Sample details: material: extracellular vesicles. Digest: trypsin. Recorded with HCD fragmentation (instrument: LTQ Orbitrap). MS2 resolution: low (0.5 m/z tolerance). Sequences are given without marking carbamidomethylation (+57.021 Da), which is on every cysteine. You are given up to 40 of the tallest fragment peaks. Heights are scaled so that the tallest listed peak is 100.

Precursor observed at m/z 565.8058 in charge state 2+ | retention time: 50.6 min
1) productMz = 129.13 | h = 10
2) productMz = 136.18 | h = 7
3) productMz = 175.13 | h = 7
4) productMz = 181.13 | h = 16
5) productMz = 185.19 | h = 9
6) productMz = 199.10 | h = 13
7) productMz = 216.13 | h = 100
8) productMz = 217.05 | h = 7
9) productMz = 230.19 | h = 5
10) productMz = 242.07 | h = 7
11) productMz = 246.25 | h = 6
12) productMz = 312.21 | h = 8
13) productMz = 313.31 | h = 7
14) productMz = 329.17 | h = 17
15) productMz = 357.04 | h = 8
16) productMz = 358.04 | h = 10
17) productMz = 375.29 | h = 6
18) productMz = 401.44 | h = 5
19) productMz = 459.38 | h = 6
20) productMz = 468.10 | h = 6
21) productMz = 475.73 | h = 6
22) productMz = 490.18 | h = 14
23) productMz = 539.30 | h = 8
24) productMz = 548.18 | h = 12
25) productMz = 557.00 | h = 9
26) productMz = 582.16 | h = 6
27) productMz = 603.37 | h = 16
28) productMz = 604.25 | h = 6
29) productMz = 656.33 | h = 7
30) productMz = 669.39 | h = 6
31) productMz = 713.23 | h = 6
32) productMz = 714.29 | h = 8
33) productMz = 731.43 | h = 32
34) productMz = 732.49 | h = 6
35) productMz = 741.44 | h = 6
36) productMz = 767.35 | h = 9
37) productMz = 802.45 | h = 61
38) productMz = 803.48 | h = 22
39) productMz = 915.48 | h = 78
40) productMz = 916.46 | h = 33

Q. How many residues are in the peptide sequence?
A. 10 residues in total.

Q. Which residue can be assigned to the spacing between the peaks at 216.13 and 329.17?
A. The gap amounts to 113.04; the matching residue is leucine or isoleucine (L/I) at residue mass 113.08.

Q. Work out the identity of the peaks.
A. y2 +VK (246.25) | y3 +E (375.29) | y4 +D (490.18) | y5 +L (603.37) | y6 +Q (731.43) | y7 +A (802.45) | y8 +L (915.48) | b2 +SQ (216.13) | b3 +L (329.17) | y1-H2O (129.13) | y6-NH3 (714.29) | b2-NH3 (199.10) | b3-NH3 (312.21) | precursor-H2O++ (557.00) | y5 isotope (604.25) | y6 isotope (732.49) | y7 isotope (803.48) | y8 isotope (916.46)

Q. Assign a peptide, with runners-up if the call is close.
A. SQLAQLDEVK
Certainty: 99%

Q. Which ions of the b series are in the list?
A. b2 and b3.